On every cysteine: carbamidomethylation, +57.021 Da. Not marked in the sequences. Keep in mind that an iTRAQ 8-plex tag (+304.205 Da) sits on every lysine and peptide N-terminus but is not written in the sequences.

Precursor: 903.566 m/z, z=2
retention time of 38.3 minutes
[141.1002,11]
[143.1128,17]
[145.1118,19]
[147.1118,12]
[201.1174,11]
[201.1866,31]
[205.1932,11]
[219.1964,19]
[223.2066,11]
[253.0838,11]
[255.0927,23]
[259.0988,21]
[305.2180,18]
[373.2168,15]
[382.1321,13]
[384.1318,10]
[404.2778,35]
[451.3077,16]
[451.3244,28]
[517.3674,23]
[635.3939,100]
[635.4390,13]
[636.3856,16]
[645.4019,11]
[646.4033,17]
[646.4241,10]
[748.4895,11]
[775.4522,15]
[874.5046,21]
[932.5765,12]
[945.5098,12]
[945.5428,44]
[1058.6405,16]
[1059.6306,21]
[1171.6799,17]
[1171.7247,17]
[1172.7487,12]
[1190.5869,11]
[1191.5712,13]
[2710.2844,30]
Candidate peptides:
1. VLEEVALIPSK (99%)
PTMs: only the fixed ones | Monoisotopic mass: 1805.1124 Da | Explained intensity: 45% | Bond coverage: 9 of 10 | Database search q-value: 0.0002 | Neutral mass: 1805.117 Da | Residues the ladder does not order: P9-S10
Annotated peaks: 635.3939 [y3] | 945.5428 [b6] | 404.2778 [b1] | 451.3244 [y1] | 517.3674 [b2] | 874.5046 [b5] | 1171.7247 [b8] | 646.4033 [b3] | 1058.6405 [b7] | 636.3856 [y9-H2O(2+)] | 775.4522 [b4] | 748.4895 [y4]

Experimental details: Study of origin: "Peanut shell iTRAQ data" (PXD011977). This one is from Arachis hypogaea. The sample: run type: fraction series; material: shell; extract: high-pH reversed-phase peptide fraction; itraq channels: mixed treatment conditions. The proteins were cleaved with trypsin. The mass spectrometer was TripleTOF 5600.